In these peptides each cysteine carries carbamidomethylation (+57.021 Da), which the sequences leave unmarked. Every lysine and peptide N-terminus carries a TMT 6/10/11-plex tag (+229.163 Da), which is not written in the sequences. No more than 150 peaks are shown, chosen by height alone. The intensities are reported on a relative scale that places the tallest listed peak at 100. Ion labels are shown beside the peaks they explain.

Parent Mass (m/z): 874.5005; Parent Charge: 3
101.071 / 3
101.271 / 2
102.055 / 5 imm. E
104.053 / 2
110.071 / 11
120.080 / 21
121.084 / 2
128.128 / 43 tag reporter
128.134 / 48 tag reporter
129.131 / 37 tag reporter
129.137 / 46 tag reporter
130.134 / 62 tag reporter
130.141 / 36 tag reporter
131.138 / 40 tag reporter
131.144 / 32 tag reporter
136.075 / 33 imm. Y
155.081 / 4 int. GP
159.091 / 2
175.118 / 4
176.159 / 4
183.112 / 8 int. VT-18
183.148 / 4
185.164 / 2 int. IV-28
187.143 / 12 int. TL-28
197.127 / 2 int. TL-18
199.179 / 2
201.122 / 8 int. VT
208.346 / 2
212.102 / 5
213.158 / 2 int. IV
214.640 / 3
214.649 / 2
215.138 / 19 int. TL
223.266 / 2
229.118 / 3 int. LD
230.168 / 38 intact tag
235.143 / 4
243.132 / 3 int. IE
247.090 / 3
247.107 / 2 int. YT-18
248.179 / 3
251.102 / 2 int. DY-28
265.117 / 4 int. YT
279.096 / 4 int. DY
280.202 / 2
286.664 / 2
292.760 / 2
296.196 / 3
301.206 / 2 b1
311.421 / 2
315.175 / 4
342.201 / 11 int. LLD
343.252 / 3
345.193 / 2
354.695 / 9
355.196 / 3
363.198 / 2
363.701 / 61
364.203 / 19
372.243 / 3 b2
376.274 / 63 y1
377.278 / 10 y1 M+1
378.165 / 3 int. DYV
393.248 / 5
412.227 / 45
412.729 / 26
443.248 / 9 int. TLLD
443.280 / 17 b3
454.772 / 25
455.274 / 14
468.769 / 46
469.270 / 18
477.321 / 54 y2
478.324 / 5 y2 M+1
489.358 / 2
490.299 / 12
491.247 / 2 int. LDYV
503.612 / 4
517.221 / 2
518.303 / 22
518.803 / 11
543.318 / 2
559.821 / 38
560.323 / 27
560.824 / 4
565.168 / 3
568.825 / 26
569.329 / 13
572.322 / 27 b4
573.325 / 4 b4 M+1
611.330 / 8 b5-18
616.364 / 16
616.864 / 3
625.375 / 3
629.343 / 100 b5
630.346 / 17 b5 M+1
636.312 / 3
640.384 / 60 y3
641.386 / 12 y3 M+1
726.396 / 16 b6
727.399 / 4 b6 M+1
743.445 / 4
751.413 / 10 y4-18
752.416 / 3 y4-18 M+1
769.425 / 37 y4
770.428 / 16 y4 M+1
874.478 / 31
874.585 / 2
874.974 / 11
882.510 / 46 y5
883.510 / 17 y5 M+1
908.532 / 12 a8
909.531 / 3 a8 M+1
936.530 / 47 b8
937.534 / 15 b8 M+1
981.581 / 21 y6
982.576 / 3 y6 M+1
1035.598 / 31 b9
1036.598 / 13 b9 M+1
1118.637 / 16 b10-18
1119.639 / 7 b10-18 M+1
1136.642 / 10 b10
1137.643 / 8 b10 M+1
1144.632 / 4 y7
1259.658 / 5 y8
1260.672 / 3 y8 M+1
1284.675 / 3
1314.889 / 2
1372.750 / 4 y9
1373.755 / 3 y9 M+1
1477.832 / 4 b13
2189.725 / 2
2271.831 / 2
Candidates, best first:
  AAAEGPPIVTLLDYVIEYTK, probability 99%
Modified residues: only the fixed ones; Monoisotopic mass: 2620.4770 Da; Mass error: +1.0 ppm; Explained intensity: 67%; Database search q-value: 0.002; Organism: Homo sapiens; Specificity: one end was not made by the enzyme; Stretches of unproven order: P7-I8

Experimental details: Species: Homo sapiens. Conditions of this sample: strain: A549; material: cells; time: 3 days after transfection; medium: DMEM with 10% fetal calf serum; mixed conditions: siControl and siKMT9alpha knock-down, 4 replicates each. Enzymatic digestion was performed using trypsin. How were the spectra acquired? On Q Exactive, using HCD.